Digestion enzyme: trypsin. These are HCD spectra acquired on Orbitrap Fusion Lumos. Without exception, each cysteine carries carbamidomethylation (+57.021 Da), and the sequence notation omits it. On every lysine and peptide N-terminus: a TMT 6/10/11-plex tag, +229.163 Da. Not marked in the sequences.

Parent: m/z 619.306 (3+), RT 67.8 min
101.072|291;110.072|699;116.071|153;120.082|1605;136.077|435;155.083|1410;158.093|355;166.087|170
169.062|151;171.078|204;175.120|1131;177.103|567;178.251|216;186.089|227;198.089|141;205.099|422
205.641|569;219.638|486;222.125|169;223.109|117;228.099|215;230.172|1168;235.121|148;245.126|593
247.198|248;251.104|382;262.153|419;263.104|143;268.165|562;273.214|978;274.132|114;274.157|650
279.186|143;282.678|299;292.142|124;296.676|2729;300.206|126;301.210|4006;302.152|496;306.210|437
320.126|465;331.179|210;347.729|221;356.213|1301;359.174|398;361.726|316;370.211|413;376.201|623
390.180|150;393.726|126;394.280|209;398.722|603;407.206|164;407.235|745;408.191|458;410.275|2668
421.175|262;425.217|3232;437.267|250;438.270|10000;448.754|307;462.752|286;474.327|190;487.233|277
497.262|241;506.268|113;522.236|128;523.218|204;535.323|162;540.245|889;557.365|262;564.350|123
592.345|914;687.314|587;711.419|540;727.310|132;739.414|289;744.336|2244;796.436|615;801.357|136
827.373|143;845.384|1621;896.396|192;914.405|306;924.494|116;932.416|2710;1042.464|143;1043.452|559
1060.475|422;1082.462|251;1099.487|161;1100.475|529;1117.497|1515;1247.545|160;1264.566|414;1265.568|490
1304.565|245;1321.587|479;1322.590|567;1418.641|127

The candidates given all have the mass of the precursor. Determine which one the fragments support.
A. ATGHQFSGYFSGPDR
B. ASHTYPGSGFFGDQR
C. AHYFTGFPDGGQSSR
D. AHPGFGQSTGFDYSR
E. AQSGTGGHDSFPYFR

Option: D; peptide: AHPGFGQSTGFDYSR. b and y ions matched: 2 for A, 2 for B, 6 for C, 27 for D and 2 for E.

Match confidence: 99%
Explained peaks:
immonium Q	101.07
immonium H	110.07
immonium F	120.08
immonium Y	136.08
int. PG	155.08
y1-NH3	158.09
y1	175.12
int. GF-CO	177.10
int. GQ	186.09
int. GF	205.10
b2 2+	219.64
int. YS-CO	223.11
cleaved tag	230.17
int. HP	235.12
y2-NH3	245.13
int. YS	251.10
y2	262.15
int. FD	263.10
b3 2+	268.17
a1	273.21
int. HPG	292.14
b4 2+	296.68
b1	301.21
int. PGF	302.15
int. GFD	320.13
int. PGFG	359.17
b5 2+	370.21
int. GFGQ	390.18
b6 2+	398.72
y3-H2O	407.21
y3-NH3	408.19
a2	410.28
int. TGFD	421.18
y3	425.22
b2	438.27
b7 2+	462.75
int. PGFGQ	487.23
b8-H2O 2+	497.26
b8 2+	506.27
y4-H2O	522.24
y4-NH3	523.22
b3	535.32
y4	540.25
a4	564.35
b4	592.35
y5	687.31
a5	711.42
y6-NH3	727.31
b5	739.41
y6	744.34
b6	796.44
y7-H2O	827.37
y7	845.38
y8-H2O	914.41
b7	924.49
y8	932.42
y9-H2O	1042.46
y9-NH3	1043.45
y9	1060.48
y10-H2O	1099.49
y10-NH3	1100.48
y10	1117.50
y11-NH3	1247.55
y11	1264.57
y11 M+1	1265.57
y12-NH3	1304.57
y12	1321.59
y12 M+1	1322.59
y13	1418.64